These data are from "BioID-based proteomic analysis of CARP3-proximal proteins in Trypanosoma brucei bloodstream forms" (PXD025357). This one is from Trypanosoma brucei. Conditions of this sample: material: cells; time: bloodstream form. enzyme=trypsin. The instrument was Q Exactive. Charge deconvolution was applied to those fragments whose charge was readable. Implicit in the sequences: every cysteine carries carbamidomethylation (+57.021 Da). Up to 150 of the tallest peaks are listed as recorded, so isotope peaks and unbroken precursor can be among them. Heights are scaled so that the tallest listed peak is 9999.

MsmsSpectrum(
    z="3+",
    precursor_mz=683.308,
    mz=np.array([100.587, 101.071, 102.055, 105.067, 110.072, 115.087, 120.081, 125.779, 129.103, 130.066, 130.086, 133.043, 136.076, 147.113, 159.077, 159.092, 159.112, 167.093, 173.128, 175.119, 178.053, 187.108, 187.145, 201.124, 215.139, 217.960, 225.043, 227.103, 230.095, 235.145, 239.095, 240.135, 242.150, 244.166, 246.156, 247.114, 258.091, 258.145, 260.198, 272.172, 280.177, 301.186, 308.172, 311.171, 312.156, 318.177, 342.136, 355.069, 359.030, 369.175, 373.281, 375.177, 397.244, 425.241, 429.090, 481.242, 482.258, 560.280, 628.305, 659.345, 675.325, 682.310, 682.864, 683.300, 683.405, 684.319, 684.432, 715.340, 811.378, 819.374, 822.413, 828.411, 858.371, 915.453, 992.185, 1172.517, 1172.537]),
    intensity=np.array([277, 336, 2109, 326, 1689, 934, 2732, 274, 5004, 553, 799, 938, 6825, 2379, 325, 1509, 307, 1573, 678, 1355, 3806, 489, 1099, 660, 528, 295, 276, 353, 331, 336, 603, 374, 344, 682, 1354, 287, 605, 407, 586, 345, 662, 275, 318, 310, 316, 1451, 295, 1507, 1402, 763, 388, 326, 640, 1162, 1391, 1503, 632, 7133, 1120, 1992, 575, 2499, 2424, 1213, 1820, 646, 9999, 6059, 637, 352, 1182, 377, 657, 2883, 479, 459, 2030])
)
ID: EKEISCEPCSLSFYGGGK
Match probability: 99%
PTMs: only the fixed ones
Chemical formula: C87H134N22O31S2
Intensity explained: 41%
Cleavages seen: 9 of 17
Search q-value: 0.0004
Organism: Trypanosoma brucei
Precursor neutral mass: 2046.902 Da
Peak annotations: a1 at 102.055, imm. F at 120.081, y1-H2O at 129.103, y1-NH3 at 130.086, imm. C(cam) at 133.043, imm. Y at 136.076, y1 at 147.113, int IS-CO at 173.128, y2-NH3 at 187.108, int IS at 201.124, int EP at 227.103, int PC-CO at 230.095, b2-H2O at 240.135, int PC at 258.091, b2 at 258.145, y4 at 318.177, b3-H2O at 369.175, y5 at 481.242, b4-H2O at 482.258, y6 at 628.305, y7 at 715.340, y8 at 828.411, b7-H2O at 858.371, y9 at 915.453, y11 at 1172.537